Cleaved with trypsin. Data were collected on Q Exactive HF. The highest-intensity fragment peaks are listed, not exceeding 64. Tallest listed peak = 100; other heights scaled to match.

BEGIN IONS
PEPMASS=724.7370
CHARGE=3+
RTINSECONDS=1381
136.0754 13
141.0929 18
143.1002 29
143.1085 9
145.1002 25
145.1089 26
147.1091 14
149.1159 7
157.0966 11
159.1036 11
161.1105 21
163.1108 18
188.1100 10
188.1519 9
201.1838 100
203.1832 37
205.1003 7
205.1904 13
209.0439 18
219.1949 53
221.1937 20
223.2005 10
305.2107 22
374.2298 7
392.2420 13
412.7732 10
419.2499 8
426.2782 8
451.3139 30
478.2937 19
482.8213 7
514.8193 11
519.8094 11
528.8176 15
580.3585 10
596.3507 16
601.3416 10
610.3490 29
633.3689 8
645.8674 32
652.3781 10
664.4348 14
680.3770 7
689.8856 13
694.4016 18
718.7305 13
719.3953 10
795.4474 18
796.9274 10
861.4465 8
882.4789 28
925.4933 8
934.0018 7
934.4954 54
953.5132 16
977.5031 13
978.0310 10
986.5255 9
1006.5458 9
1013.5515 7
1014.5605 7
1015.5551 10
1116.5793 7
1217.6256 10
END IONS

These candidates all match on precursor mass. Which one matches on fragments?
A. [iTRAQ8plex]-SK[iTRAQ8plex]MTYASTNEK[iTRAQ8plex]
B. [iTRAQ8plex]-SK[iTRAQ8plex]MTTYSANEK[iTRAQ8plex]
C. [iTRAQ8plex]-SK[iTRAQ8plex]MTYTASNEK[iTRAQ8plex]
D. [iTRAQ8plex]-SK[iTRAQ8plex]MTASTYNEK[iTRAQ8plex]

Answer: A, [iTRAQ8plex]-SK[iTRAQ8plex]MTYASTNEK[iTRAQ8plex]. The counts of b and y ions that match are 16 for A, 12 for B, 13 for C and 11 for D.

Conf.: 0.99
Fragment ions: 136.0754 (imm Y), 305.2107 (intact tag), 392.2420 (b1), 412.7732 (b2²⁺), 451.3139 (y1), 478.2937 (b3²⁺), 519.8094 (b4-H2O²⁺), 528.8176 (b4²⁺), 580.3585 (y2), 601.3416 (b5-H2O²⁺), 610.3490 (b5²⁺), 645.8674 (b6²⁺), 680.3770 (b7-H2O²⁺), 694.4016 (y3), 718.7305 (precursor-H2O³⁺), 795.4474 (y4), 796.9274 (b9²⁺), 861.4465 (b10²⁺), 882.4789 (y5), 953.5132 (y6), 1116.5793 (y7), 1217.6256 (y8)